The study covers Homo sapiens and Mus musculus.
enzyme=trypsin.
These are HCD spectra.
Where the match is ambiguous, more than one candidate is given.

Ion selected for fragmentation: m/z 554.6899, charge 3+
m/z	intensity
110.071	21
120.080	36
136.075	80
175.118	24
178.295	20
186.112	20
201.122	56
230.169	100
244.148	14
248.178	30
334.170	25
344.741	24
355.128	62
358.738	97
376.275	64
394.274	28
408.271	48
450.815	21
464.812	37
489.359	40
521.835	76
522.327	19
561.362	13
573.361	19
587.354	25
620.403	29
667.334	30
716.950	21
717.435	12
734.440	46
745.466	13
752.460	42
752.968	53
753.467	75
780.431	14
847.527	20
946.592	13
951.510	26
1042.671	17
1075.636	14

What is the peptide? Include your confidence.
(tmt)-K(tmt)EVLNMLK(tmt)
Estimated confidence: almost certain

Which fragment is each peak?
| m/z | ion |
|---|---|
| 230.169 | tag ion |
| 358.738 | b_2++ |
| 521.835 | b_5++ |
| 376.275 | y_1 |
| 408.271 | b_3++ |
| 734.440 | y_4 |
| 489.359 | y_2 |
| 464.812 | b_4++ |
| 620.403 | y_3 |
| 587.354 | b_6++ |
| 847.527 | y_5 |
| 1042.671 | b_5 |
| 1075.636 | y_7 |
| 946.592 | y_6 |

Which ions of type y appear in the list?
y1, y2, y3, y4, y5, y6 and y7.